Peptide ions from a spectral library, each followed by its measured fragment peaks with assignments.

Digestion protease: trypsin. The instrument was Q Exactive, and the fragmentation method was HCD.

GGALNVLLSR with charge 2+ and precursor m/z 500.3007
1) 887.5154 / 0.179
2) 814.5156 / 0.185 y7
3) 796.5503 / 0.076
4) 701.4312 / 0.953 y6
5) 602.3826 / 0.150
6) 587.3922 / 0.465 y5
7) 553.3029 / 0.081
8) 545.4651 / 0.090
9) 488.3199 / 0.565 y4
10) 482.1372 / 0.080
11) 472.5404 / 0.086
12) 468.4749 / 0.084
13) 417.3034 / 0.070
14) 393.0317 / 0.074
15) 375.2357 / 0.270 y3
16) 368.1926 / 0.115
17) 361.2532 / 0.078
18) 334.8797 / 0.068
19) 327.2020 / 0.094 internal-LNV
20) 303.3748 / 0.083
21) 286.1414 / 0.122
22) 271.1753 / 0.111
23) 262.1515 / 0.151 y2
24) 233.1656 / 0.140
25) 228.1335 / 0.093
26) 211.4733 / 0.130
27) 210.8620 / 0.073
28) 210.0257 / 0.157
29) 203.1757 / 1.000
30) 203.1561 / 0.087
31) 194.5962 / 0.083
32) 187.2414 / 0.091
33) 186.0870 / 0.364 b3
34) 185.1293 / 0.079
35) 178.0530 / 0.169
36) 175.1189 / 0.095 y1
37) 174.1489 / 0.215
38) 163.1127 / 0.117
39) 157.1453 / 0.116
40) 156.1384 / 0.377
41) 147.3976 / 0.071
42) 141.0659 / 0.167
43) 135.0806 / 0.106
44) 128.1434 / 0.179
45) 120.0811 / 0.275
46) 107.0493 / 0.079
47) 101.6485 / 0.079
Match probability: 0.99

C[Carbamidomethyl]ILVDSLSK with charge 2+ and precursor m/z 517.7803
1) 972.7339 / 0.017
2) 874.5195 / 0.028 y8
3) 761.4407 / 0.476 y7
4) 743.4324 / 0.030 y7-18
5) 648.3560 / 0.206 y6
6) 549.2886 / 0.133 y5
7) 531.2773 / 0.026 y5-18
8) 508.7685 / 0.019
9) 500.3062 / 0.043
10) 484.2420 / 0.019
11) 435.2698 / 0.017
12) 434.2603 / 0.116 y4
13) 429.2339 / 0.022
14) 415.2169 / 0.068 internal-LVDS
15) 397.2069 / 0.058
16) 395.2650 / 0.017
17) 387.2099 / 0.049 b3
18) 347.2299 / 0.047 y3
19) 328.1857 / 0.023 internal-LVD
20) 316.1523 / 0.035 internal-DSL
21) 302.1346 / 0.025 internal-VDS
22) 300.1917 / 0.017
23) 298.1743 / 0.018
24) 298.1380 / 0.027 internal-DSL-18
25) 288.1552 / 0.018 internal-SLS
26) 284.1260 / 0.026 internal-VDS-18
27) 282.1846 / 0.021
28) 279.1348 / 0.033
29) 274.1221 / 0.191 b2
30) 258.6342 / 0.013
31) 246.1270 / 1.000 a2
32) 234.1444 / 0.125 y2
33) 229.1007 / 0.105
34) 228.1162 / 0.047
35) 227.1748 / 0.023 internal-IL
36) 223.5307 / 0.014
37) 216.1342 / 0.023 y2-18
38) 213.1596 / 0.046 internal-LV
39) 212.1243 / 0.016
40) 210.0253 / 0.037
41) 203.0668 / 0.021 internal-DS
42) 201.1239 / 0.039 internal-SL
43) 201.1052 / 0.053
44) 185.1649 / 0.053 internal-LV-28
45) 183.1129 / 0.050 internal-SL-18
46) 178.0537 / 0.039
47) 175.1191 / 0.023
48) 173.1282 / 0.039 internal-SL-28
49) 163.1120 / 0.065
50) 161.0380 / 0.064
51) 155.1180 / 0.070
52) 147.1127 / 0.071 y1
53) 136.0756 / 0.029
54) 133.0432 / 0.126 a1
55) 132.2722 / 0.016
56) 130.0865 / 0.030 y1-17
57) 129.1022 / 0.070 y1-18
58) 120.0810 / 0.029
59) 118.3085 / 0.012
60) 116.0169 / 0.013
61) 113.0715 / 0.014
62) 110.0717 / 0.030
Match probability: 0.99

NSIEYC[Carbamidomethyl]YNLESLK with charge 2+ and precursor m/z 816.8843
1) 1622.6880 / 0.098
2) 1443.9058 / 0.088
3) 1431.6860 / 0.112 y11
4) 1405.5074 / 0.194
5) 1318.5963 / 0.542 y10
6) 1301.5747 / 0.095 y10-17
7) 1300.6041 / 0.159 y10-18
8) 1258.4672 / 0.172
9) 1189.5522 / 0.602 y9
10) 1086.4176 / 0.229
11) 1027.4844 / 0.137
12) 1026.4978 / 0.477 y8
13) 866.4595 / 0.323 y7
14) 844.3730 / 0.074
15) 800.8558 / 0.085
16) 730.2444 / 0.093
17) 703.3970 / 0.203 y6
18) 675.3069 / 0.392
19) 578.2526 / 0.080
20) 502.0718 / 0.077
21) 476.2778 / 0.158 y4
22) 444.2104 / 0.198 b4
23) 435.1324 / 0.097
24) 418.0317 / 0.087
25) 347.2298 / 0.223 y3
26) 315.1665 / 0.411 b3
27) 298.1418 / 0.116 b3-17
28) 297.1548 / 0.367 b3-18
29) 280.1298 / 0.082
30) 279.1453 / 0.097
31) 270.1439 / 0.092
32) 262.1493 / 0.182
33) 243.1345 / 0.155 internal-IE
34) 227.1758 / 0.199
35) 211.0097 / 0.228
36) 210.0253 / 0.136
37) 202.0827 / 0.419 b2
38) 199.1810 / 0.269
39) 184.0721 / 0.143 b2-18
40) 182.3635 / 0.077
41) 178.0534 / 0.154
42) 174.0875 / 0.285 a2
43) 173.1284 / 0.141
44) 167.0197 / 1.000
45) 157.0609 / 0.089
46) 147.1130 / 0.138 y1
47) 136.0761 / 0.141 imm Y
48) 129.1021 / 0.068 y1-18
49) 120.0812 / 0.136
Match probability: 0.99